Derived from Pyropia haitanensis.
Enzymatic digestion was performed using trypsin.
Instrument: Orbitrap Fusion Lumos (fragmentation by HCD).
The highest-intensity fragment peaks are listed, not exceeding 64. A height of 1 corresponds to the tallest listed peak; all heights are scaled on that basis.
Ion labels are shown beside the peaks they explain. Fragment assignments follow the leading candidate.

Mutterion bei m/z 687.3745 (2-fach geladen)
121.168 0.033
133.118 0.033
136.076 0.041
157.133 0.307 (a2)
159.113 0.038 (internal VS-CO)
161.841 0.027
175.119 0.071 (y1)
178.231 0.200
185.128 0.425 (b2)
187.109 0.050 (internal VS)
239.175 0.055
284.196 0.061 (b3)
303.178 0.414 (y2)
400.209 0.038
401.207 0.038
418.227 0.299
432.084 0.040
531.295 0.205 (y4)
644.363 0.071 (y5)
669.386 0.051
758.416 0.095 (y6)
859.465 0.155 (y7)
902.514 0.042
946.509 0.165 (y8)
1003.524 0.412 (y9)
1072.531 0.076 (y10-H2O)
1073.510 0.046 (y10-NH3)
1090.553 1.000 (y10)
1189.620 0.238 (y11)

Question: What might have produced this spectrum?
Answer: ALVSGSTNILDQR
Chance of being right: 99%
Other contenders: none found

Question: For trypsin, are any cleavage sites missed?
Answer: No, none.

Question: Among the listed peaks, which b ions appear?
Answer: b2 and b3.

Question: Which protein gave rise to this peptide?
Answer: Allophycocyanin subunit beta-18 (apcF, Q1XDS1, Pyropia yezoensis), residues 96 to 108; it is shared, with other genes numbering 1.

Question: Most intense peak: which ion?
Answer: For m/z 1090.553, the assignment is y10: the last 10 residues (SGSTNILDQR), charge 1+.